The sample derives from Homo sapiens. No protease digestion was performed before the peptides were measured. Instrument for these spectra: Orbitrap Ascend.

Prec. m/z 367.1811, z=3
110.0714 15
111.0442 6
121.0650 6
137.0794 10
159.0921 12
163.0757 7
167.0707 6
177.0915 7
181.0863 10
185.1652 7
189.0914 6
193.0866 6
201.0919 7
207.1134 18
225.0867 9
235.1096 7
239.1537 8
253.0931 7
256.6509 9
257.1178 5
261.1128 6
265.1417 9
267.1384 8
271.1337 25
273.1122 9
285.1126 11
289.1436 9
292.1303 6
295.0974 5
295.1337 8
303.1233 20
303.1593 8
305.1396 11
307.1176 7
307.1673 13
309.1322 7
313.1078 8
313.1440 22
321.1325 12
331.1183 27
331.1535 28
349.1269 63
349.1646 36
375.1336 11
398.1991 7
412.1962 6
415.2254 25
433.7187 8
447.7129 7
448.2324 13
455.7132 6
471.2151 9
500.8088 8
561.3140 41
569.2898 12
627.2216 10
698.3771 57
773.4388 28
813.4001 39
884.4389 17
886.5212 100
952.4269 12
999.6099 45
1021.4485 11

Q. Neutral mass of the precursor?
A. It is 1098.521 Da, since (m/z − 1.00728) × 3 gives that value.

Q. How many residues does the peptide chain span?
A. 9 residues long.

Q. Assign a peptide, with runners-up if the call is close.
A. NTADHLRSW (prob. 99%)

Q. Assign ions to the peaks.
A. 110.0714 -> imm H, 159.0921 -> imm W, 261.1128 -> b5-H2O++, 292.1303 -> y2+, 398.1991 -> y6-H2O++, 433.7187 -> y7-H2O++, 448.2324 -> y3+, 561.3140 -> y4+, 698.3771 -> y5+, 813.4001 -> y6+, 884.4389 -> y7+

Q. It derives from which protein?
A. Glycosyltransferase 8 domain-containing protein 1 (GLT8D1, Q68CQ7), residues 104 to 112.

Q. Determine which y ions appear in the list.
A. y2, y3, y4, y5, y6 and y7.

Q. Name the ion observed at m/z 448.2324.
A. For m/z 448.2324, the assignment is y3+: the last 3 residues (RSW), charge 1+.

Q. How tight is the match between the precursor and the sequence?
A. The theoretical m/z is 367.1808, which gives an error of +0.7 ppm.